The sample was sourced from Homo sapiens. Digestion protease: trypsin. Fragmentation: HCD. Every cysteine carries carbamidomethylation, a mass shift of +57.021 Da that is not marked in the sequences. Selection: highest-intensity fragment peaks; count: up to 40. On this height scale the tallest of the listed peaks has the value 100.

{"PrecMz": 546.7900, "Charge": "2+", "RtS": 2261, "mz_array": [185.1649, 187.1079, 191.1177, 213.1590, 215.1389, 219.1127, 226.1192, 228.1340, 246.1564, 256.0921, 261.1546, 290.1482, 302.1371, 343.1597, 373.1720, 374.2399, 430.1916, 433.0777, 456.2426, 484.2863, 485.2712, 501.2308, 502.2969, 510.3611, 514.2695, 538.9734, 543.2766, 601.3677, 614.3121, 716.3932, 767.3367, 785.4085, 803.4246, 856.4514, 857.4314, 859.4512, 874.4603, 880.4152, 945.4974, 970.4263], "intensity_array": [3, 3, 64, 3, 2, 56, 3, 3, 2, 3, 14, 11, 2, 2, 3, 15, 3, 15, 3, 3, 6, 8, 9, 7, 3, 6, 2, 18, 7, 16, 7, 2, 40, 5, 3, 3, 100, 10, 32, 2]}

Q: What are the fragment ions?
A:
mz,ion
261.1546,y(2) +NK
374.2399,y(3) +L
502.2969,y(4) +Q
601.3677,y(5) +V
716.3932,y(6) +D
803.4246,y(7) +S
874.4603,y(8) +A
945.4974,y(9) +A
219.1127,b(2) +FA
290.1482,b(3) +A
484.2863,y(4)-18
485.2712,y(4)-17
785.4085,y(7)-18
856.4514,y(8)-18
857.4314,y(8)-17
191.1177,a(2)
228.1340,VQ internal
343.1597,DVQ internal
373.1720,ASDV internal
430.1916,SDVQ internal
456.2426,DVQL internal

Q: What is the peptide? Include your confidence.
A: {"FAASDVQLNK": 0.99}

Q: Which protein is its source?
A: Immunoglobulin superfamily member 2 (CD101, Q93033), residues 217 to 226.

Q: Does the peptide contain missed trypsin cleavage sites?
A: Missed cleavages: none.